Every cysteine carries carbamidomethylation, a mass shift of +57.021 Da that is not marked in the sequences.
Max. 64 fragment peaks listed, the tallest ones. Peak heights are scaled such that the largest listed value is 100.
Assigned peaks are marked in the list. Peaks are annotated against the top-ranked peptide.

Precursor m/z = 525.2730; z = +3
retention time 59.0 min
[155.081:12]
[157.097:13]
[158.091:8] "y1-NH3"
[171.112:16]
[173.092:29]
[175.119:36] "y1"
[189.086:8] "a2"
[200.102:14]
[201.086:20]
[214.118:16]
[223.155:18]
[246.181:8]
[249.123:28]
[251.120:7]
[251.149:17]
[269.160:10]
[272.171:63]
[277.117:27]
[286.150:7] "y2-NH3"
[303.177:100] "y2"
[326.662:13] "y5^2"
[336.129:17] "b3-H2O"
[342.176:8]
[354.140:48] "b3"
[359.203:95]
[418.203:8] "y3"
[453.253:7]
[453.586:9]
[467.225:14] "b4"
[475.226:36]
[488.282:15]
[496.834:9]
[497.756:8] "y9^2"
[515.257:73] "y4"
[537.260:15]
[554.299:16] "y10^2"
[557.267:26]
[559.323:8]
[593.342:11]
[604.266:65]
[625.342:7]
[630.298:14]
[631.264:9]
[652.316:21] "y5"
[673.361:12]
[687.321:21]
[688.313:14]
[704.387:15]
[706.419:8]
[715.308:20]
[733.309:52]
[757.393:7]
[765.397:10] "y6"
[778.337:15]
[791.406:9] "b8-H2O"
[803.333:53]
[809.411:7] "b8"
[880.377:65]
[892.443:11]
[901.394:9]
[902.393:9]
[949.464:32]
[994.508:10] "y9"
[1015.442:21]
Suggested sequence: SEHILGTALHPDQR
Certainty: 99%
Theoretical neutral mass: 1572.8009 Da | Error: -2.3 ppm | Intensity explained: 29% | Backbone bonds with an ion: 9 of 13 | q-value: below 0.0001 | Protein match: NDP-polyphosphate phosphotransferase 2 (ppk2, Q5LU04) | Location: 327-340 | Protein's organism: Ruegeria pomeroyi | Order not shown by the fragments: S1-H3, G6-A8
Likely co-fragmented peptide: GIFEEGNER (2+, m/z 525.75): b2 171.112; y4 475.226; y5 604.266; y6 733.309; y7 880.377

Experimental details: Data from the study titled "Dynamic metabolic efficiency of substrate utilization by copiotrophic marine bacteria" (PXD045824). The study covers Alteromonas macleodii and Ruegeria pomeroyi DSS-3. Sample conditions: strain: DSS-3; material: cells; medium: acetate. The protease used was trypsin. The instrument used was Orbitrap Fusion.